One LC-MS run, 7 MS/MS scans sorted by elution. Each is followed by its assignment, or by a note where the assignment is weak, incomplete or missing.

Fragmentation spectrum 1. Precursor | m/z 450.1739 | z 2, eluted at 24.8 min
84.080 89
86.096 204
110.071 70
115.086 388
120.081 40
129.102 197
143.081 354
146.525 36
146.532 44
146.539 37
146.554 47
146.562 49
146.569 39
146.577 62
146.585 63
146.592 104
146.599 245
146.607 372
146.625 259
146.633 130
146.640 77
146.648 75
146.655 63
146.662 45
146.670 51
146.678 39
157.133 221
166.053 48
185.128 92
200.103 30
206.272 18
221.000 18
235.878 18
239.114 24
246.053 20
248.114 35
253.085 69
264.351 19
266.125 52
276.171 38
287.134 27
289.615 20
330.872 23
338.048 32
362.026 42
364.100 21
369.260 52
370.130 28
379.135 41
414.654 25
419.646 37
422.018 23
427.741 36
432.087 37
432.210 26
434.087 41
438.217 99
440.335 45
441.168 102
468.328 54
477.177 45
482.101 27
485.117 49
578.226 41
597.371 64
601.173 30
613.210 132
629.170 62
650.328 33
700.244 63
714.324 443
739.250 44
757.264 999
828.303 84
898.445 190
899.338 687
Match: AAGSWM[Oxidation]TGC - 30%
What each peak is: a2 = 115.086; b2 = 143.081; b3 = 200.103; b4 = 287.134; precursor-H2O++ = 441.168; y5 = 613.210; y6 = 700.244; b8-CH4SO = 714.324; y7-H2O = 739.250; y7 = 757.264; y8 = 828.303; precursor = 899.338

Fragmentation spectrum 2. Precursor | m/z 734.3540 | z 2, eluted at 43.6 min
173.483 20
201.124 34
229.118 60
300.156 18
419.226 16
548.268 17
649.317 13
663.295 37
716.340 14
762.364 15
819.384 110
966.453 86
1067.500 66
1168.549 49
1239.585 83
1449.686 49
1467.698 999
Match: unidentified

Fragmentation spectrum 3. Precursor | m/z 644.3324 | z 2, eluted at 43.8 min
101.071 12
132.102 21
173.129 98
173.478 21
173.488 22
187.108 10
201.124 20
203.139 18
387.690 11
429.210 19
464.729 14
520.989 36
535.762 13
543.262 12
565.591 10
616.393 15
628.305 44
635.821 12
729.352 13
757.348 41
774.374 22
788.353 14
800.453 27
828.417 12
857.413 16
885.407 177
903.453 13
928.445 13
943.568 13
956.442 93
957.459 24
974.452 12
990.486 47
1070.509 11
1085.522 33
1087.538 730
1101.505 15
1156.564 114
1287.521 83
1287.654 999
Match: SLPSARTDEQAL - 99%
Calculated monoisotopic mass: 1286.6466 Da
Precursor error: +2.8 ppm
Cleavages seen: 7 of 11
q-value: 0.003
Protein's organism: Homo sapiens
What each peak is: immonium Q = 101.071; y1 = 132.102; a2 = 173.129; b2 = 201.124; y2 = 203.139; y10-NH3++ = 535.762; b10++ = 543.262; PSARTD internal = 628.305; precursor-NH3++ = 635.821; b8 = 828.417; y8 = 903.453; b9 = 957.459; y9 = 990.486; y10-NH3 = 1070.509; b10 = 1085.522; y10 = 1087.538; b11 = 1156.564; precursor = 1287.654

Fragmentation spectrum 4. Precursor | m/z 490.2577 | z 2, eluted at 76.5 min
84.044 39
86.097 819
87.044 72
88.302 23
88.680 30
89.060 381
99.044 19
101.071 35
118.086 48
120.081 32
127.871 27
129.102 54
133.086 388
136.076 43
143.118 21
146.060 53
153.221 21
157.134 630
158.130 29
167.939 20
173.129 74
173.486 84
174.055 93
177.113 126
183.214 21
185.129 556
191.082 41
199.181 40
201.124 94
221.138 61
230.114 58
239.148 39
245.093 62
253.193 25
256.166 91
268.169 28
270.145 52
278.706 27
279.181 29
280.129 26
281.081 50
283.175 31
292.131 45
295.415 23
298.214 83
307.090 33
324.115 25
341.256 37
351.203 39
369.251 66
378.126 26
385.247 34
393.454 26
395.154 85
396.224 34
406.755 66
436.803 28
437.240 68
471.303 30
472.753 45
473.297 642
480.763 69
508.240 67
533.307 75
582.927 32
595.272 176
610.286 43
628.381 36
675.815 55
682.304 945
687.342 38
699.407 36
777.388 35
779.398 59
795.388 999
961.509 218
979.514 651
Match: ALLSSLNDF - 85%
Calculated monoisotopic mass: 978.5022 Da
Precursor error: -1.4 ppm
Cleavages seen: 6 of 8
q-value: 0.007
Protein's organism: Homo sapiens
What each peak is: immonium L/I = 86.097; immonium F = 120.081; a2 = 157.134; LS-CO internal = 173.129; b2 = 185.129; LS internal = 201.124; b3 = 298.214; y3-NH3 = 378.126; b4 = 385.247; y3 = 395.154; y4 = 508.240; y5 = 595.272; y6 = 682.304; b7 = 699.407; y7-H2O = 777.388; y7 = 795.388; precursor = 979.514

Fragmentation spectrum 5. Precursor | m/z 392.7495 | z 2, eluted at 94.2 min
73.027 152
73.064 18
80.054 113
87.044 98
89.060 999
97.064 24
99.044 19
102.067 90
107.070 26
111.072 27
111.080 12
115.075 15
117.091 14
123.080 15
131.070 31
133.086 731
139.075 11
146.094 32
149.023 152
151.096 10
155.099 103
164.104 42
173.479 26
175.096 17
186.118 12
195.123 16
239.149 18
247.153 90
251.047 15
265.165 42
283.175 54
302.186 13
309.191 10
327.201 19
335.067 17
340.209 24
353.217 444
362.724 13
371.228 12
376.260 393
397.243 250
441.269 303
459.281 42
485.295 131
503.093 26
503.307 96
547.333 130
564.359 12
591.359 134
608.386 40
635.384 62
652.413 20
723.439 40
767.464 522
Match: none found

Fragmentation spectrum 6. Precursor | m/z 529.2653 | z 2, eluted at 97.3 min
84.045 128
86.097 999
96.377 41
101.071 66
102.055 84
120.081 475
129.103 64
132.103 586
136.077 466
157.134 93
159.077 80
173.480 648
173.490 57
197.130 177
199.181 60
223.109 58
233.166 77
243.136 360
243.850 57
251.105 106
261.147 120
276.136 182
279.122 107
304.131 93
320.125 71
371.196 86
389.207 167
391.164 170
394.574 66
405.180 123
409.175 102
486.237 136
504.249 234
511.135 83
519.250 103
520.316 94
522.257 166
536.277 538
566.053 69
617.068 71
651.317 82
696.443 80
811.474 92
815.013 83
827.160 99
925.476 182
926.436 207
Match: ASYSIFQEL - 98%
Calculated monoisotopic mass: 1056.5128 Da
Precursor error: +3.1 ppm
Cleavages seen: 6 of 8
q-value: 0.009
Protein's organism: Homo sapiens
What each peak is: immonium E-H2O = 84.045; immonium L/I = 86.097; immonium Q = 101.071; immonium E = 102.055; immonium F = 120.081; y1 = 132.103; immonium Y = 136.077; b2 = 159.077; SY-CO internal = 223.109; y2-H2O = 243.136; SY internal = 251.105; y2 = 261.147; FQ internal = 276.136; b3-H2O = 304.131; y3-H2O = 371.196; y3 = 389.207; b4-H2O = 391.164; FQE internal = 405.180; b4 = 409.175; b5-H2O = 504.249; y4-NH3 = 519.250; b5 = 522.257; y4 = 536.277; b6-H2O = 651.317; b8 = 926.436

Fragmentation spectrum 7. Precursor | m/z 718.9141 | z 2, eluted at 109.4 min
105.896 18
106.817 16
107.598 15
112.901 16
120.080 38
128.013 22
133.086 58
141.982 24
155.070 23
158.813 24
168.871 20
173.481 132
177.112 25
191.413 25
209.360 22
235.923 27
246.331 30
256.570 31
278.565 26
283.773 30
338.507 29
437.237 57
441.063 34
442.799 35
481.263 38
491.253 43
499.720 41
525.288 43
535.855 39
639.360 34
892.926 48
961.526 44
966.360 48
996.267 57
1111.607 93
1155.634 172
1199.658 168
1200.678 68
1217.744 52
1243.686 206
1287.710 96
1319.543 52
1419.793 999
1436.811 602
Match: no reliable match

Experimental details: Origin (species): Homo sapiens. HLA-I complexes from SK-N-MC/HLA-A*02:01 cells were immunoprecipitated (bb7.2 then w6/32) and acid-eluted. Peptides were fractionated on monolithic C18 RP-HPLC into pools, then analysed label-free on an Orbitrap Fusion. Conditions of this sample: run type: fraction series; strain: SK-N-MC expressing HLA-A*02:01; material: cells; health: Ewing sarcoma; treatment: untreated; extract: HLA class I peptides (bb7.2 immunoprecipitation); fraction: 4. A protease was not used on the sample before the peptides were measured. Measured on Orbitrap Fusion.